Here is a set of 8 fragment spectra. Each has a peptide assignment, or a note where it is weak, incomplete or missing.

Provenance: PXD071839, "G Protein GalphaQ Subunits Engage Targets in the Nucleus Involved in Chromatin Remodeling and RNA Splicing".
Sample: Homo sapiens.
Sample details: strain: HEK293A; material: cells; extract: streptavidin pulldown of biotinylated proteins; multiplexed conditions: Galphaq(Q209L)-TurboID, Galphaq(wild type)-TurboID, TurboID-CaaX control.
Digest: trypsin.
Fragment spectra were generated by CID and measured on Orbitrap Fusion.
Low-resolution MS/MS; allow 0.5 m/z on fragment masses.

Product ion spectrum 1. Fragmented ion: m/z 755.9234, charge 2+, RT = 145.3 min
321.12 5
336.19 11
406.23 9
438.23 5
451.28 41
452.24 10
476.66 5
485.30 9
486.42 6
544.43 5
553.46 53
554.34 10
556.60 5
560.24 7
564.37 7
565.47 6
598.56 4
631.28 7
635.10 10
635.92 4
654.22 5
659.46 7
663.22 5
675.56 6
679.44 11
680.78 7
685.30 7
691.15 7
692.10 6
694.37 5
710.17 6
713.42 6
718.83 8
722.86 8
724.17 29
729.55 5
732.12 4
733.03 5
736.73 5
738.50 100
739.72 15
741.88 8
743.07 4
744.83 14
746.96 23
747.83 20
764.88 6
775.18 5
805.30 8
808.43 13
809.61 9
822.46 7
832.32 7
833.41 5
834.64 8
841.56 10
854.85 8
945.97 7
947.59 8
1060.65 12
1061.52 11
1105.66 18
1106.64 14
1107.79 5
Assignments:
ion	m/z
y1 +K[TMTpro]	451.28
y2 +L	564.37
y3 +D	679.44
y4 +E	808.43
y7 +PSL	1105.66
y7++	553.46
y8++ +Y	635.10
b3 +[Acetyl]-SLY	406.23
b7	832.32
b8 +D	947.59
b9 +L	1060.65
b4-H2O	485.30
b6-H2O	685.30
precursor-H2O++	746.96
y1 isotope	452.24
y7 isotope	1106.64
Interpretation: [Acetyl]-SLYPSLEDLK[TMTpro] [more likely than not]

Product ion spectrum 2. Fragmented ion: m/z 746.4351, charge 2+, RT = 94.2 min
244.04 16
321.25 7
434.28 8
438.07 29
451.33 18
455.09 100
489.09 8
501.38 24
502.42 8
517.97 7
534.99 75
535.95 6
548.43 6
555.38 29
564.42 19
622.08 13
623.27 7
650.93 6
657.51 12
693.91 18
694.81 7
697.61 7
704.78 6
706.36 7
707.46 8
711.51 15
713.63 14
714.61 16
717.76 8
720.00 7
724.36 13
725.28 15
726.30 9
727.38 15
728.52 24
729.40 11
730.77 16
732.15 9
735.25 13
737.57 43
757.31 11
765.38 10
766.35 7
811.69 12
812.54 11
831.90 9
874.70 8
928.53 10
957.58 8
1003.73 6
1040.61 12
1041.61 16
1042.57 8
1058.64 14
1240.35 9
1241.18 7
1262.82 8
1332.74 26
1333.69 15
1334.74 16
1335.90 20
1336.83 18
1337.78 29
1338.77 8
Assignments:
ion	m/z
y1 +K[TMTpro]	451.33
y2 +L	564.42
y3 +Y	727.38
y5 +TE	957.58
y6 +T	1058.64
b1 +[TMTpro]-E	434.28
b4 +TTE	765.38
b5 +Y	928.53
y6-H2O	1040.61
b6 or y6-NH3	1041.61
precursor-H2O++	737.57
Interpretation: [TMTpro]-ETTEYLK[TMTpro] [more likely than not]

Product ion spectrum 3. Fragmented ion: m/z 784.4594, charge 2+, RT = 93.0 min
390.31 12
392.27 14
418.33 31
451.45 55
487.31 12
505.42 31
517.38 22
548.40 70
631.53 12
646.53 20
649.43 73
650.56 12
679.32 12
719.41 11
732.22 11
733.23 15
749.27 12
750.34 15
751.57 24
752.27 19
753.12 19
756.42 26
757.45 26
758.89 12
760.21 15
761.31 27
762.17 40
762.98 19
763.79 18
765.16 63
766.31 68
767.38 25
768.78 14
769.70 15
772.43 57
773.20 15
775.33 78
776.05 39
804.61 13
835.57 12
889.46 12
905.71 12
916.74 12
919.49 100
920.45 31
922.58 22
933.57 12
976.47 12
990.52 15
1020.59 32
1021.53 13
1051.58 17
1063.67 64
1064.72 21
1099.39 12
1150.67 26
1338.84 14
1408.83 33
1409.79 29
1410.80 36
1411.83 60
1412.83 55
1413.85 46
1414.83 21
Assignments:
ion	m/z
y1 +K[TMTpro]	451.45
y2 +P	548.40
y3 +T	649.43
y5 +AD	835.57
y6 +S	922.58
y7 +E	1051.58
y8 +V	1150.67
b1 +[TMTpro]-L	418.33
b2 +V	517.38
b3 +E	646.53
b5 +SA	804.61
b6 +D	919.49
b7 +T	1020.59
a1	390.31
precursor-H2O++	775.33
y3 isotope	650.56
b6 isotope	920.45
b7 isotope	1021.53
Interpretation: [TMTpro]-LVESADTPK[TMTpro] [almost certain]
Chemical formula: C57[13C]14H120N12[15N]4O22
Protein match: Protein ELFN1 (ELFN1, P0C7U0)

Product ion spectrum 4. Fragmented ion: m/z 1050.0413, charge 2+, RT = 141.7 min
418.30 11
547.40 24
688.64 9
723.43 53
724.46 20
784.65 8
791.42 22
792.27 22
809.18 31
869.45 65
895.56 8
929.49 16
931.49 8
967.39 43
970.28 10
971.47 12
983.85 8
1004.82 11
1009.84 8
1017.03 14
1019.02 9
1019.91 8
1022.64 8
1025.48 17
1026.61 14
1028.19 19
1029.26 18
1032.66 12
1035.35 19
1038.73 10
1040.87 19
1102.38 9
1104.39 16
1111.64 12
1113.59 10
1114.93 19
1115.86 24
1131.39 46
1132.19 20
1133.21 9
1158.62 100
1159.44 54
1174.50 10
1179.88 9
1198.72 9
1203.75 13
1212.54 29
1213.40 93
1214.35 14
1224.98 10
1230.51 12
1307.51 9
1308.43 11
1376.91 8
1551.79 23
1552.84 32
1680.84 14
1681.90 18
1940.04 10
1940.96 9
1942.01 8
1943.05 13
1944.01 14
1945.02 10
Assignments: -
Interpretation: not identified

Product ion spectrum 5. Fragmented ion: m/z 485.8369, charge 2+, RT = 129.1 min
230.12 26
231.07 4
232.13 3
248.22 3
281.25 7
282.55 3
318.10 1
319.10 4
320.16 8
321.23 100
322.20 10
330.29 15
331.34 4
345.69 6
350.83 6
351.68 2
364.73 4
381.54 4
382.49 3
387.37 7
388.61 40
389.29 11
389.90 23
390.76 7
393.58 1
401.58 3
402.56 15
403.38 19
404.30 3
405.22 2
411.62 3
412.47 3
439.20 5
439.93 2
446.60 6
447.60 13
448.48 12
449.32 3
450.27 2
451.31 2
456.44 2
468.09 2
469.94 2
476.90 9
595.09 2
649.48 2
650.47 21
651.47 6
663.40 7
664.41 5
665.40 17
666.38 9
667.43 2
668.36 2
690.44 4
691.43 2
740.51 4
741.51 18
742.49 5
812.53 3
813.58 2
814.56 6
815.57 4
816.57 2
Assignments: -
Interpretation: none found

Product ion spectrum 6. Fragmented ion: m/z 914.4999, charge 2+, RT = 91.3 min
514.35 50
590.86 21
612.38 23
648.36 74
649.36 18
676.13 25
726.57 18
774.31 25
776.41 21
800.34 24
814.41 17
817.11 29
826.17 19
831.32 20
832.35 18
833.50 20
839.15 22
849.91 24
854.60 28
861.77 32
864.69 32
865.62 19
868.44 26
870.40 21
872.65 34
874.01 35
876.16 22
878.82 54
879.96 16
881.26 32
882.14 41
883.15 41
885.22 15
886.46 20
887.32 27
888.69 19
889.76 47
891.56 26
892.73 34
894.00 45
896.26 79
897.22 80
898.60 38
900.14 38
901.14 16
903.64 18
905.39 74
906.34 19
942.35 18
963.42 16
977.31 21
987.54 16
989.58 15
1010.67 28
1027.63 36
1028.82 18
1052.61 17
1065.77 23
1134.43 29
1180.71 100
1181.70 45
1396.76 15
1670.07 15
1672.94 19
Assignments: -
Interpretation: no reliable match

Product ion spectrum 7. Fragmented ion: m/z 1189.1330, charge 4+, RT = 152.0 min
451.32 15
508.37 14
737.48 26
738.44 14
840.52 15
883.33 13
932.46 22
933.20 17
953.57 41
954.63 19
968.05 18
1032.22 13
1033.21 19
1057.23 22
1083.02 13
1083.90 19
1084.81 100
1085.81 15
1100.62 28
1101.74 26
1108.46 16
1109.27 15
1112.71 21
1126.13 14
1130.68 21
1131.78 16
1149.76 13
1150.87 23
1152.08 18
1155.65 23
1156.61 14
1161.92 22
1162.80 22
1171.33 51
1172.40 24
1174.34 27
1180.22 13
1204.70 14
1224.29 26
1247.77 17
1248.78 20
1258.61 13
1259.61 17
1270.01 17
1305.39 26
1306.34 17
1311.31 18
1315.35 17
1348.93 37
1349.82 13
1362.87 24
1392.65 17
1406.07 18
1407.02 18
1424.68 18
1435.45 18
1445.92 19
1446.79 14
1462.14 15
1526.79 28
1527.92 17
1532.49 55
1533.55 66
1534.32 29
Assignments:
ion	m/z
y1 +K[TMTpro]	451.32
y5	953.57
y7 +TT	1155.65
y15++	1174.34
y20++	1445.92
y24+++	1224.29
b5	840.52
b7 +ED	1084.81
b10++ +K[TMTpro]TF	883.33
b11++ +V	932.46
b12++ +A	968.05
b14++ +ET	1083.02
b17++ +LEM	1270.01
b19++ +GE	1362.87
b21++ +VV	1462.14
b15-H2O++	1130.68
y5 isotope	954.63
b7 isotope	1085.81
y7 isotope	1156.61
Interpretation: [TMTpro]-SSVFDEDK[TMTpro]TFVAETLEMGEVVEK[TMTpro]DTTELMEK[TMTpro] [highly likely]
Chemical formula: C184[13C]28H342N38[15N]8O70S2
Protein match: A-kinase anchor protein 9 (AKAP9, Q99996)

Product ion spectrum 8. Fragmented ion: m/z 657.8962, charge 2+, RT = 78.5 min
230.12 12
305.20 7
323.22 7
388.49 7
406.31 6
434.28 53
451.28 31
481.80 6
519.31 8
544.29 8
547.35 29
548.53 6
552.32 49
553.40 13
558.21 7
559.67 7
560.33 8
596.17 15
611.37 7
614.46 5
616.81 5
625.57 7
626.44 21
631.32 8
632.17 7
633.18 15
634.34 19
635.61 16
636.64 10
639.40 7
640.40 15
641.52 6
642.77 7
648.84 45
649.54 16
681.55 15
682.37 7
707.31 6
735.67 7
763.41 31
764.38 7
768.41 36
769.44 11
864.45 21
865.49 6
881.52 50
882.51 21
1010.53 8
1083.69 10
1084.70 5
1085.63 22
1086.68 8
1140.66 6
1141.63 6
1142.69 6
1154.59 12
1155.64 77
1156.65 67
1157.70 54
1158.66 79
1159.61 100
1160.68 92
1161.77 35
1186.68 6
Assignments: -
Interpretation: unknown